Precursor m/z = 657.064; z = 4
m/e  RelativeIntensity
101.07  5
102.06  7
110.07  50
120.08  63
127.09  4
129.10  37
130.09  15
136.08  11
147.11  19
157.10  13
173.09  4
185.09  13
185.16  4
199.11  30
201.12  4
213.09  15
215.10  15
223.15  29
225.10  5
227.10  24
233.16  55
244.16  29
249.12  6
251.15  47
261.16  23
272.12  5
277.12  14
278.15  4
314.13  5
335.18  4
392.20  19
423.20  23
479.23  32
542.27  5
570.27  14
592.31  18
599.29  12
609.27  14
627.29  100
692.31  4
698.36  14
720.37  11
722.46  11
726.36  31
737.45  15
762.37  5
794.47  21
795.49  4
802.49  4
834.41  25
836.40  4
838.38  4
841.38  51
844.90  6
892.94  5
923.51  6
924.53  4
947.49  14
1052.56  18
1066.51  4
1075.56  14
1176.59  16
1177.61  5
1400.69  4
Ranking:
1. HLGDFGVDPESASHTQINQLSGGMK, probability 99%
Modifications: none | Elemental formula: C111H173N33O39S | Calculated mass: 2624.2289 Da | Share of listed intensity explained: 76% | Bond coverage: 18 of 24 | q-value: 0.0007 | Order taken from the database: H1-L2, G3-D4, P9-A12, S13-H14
Interpreted peaks:
101.07,Imm-Q
102.06,Imm-E
110.07,Imm-H
120.08,Imm-F
129.10,y1-H2O
130.09,y1-NH3
147.11,y1
157.10,int(GV)
185.09,int(DP-CO)
199.11,int(PE-CO)
201.12,int(LS)
213.09,int(DP)
215.10,int(VD)
223.15,a2
225.10,int(SH)
227.10,int(PE)
251.15,b2
272.12,int(GVD)
278.15,y2
314.13,int(PES)
335.18,y3
392.20,y4
423.20,b4
479.23,y5
542.27,a5
570.27,b5
592.31,y6
599.29,a6
609.27,b6-H2O
627.29,b6
698.36,a7
720.37,y7
726.36,b7
834.41,y8
841.38,b8
892.94,y17^2+
947.49,y9
1075.56,y10
1176.59,y11
1400.69,y13

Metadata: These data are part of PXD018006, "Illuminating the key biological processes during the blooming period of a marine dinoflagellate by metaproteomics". The sample derives from Prorocentrum donghaiense. The sample: material: cells (field phytoplankton); setting: coastal sea, dinoflagellate bloom area; extract: tryptic peptides, high-pH reversed-phase fraction. Digested with trypsin. Measured on Q Exactive HF (HCD).